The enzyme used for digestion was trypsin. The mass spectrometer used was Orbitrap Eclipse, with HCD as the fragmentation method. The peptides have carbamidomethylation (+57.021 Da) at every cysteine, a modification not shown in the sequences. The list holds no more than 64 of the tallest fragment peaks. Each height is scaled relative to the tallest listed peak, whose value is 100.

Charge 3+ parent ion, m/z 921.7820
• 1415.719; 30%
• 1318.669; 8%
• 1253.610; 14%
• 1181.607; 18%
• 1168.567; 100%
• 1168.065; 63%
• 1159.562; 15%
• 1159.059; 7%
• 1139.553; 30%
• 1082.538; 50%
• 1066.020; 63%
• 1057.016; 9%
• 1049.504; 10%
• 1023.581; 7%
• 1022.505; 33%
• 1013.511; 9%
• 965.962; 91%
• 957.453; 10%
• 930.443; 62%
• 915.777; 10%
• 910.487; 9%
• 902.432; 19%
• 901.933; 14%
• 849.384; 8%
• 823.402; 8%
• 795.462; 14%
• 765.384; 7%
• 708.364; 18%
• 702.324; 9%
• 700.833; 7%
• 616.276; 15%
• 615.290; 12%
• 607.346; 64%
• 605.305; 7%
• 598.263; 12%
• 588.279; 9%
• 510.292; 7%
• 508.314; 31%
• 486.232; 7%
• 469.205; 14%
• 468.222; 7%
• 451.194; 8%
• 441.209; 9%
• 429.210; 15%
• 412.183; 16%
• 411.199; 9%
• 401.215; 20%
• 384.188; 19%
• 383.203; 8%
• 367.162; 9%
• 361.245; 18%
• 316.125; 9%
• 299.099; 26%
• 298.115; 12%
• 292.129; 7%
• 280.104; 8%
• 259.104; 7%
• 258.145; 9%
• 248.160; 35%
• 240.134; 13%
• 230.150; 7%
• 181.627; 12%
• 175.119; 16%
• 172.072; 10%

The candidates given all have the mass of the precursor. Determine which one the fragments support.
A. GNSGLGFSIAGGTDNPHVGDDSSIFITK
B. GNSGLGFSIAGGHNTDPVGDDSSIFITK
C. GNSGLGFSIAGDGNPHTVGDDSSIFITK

GNSGLGFSIAGGTDNPHVGDDSSIFITK (A).

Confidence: near certain
Ions assigned:
248.160,y2
361.245,y3
508.314,y4
795.462,y7
910.487,y8
1082.538,y10
1181.607,y11
1318.669,y12
1415.719,y13
708.364,y13++
765.384,y14++
901.933,y17++
930.443,y18++
965.962,y19++
1022.505,y20++
1066.020,y21++
1139.553,y22++
1168.065,y23++
172.072,b2
259.104,b3
316.125,b4
429.210,b5
486.232,b6
230.150,y2-H2O
957.453,y19-NH3++
1057.016,y21-H2O++
1159.059,y23-H2O++
1159.562,y23-NH3++
298.115,b4-H2O
299.099,b4-NH3
411.199,b5-H2O
412.183,b5-NH3
468.222,b6-H2O
469.205,b6-NH3
615.290,b7-H2O
616.276,b7-NH3
702.324,b8-H2O
401.215,a5
915.777,precursor-H2O+++
240.134,int SGL-H2O
258.145,int SGL
292.129,int GFS
902.432,y17++ 13C
1168.567,y23++ 13C